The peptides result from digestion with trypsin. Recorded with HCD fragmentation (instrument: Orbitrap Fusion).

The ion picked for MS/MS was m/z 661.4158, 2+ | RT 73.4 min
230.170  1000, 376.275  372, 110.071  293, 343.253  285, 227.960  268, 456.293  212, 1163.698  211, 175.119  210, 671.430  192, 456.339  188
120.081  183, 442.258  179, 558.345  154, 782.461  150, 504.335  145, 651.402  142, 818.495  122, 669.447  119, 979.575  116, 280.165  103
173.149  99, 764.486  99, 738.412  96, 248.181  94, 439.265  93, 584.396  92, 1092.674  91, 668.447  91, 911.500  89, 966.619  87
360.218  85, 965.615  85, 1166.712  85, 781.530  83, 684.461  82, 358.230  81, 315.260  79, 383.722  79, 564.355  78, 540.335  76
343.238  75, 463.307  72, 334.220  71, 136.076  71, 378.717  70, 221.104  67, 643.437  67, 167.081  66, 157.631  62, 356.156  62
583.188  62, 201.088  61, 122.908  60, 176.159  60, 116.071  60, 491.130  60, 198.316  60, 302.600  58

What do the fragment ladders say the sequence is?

A neutral mass of 1320.817 Da follows from the precursor at m/z 661.4158 with charge 2+.

From a start of water plus a proton (19.018), the y ions read from the C-terminal end:
y1 376.275: +357.257 = K(+229.16)
y2 504.335: +128.060 = Q
y3 651.402: +147.067 = F
y4 764.486: +113.084 = L/I
y6 979.575: +215.089 = possibly N + T, or Q + S (order not shown)
Delta (MH+ - last y): 342.25 = L/I with the terminal +229.16

b ladder, read from the N-terminal end, beginning with a proton (1.007):
b1 343.253: +342.246 = L/I with the terminal +229.16
b3 558.345: +215.092 = possibly N + T, or Q + S (order not shown)
b4 671.430: +113.085 = L/I
b5 818.495: +147.065 = F
From the last b ion to the whole peptide (MH+, less water): 485.32 = possibly K(+229.16) + Q (order not shown)

That gives (tmt)-L{215.092}LFQK(tmt); these steps do not settle the rest. L = Leu or Ile.

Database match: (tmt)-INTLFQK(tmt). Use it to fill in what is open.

215.092: NT, 215.091 by calculation
Peptide mass: 1320.817 Da (calculated).

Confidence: 98%
What each peak is: 376.28 = y1; 504.34 = y2; 651.40 = y3; 764.49 = y4; 979.58 = y6; 343.25 = b1; 558.35 = b3; 671.43 = b4; 818.50 = b5; 540.34 = b3-H2O; 315.26 = a1; 643.44 = a4; 120.08 = F immonium; 230.17 = cleaved tag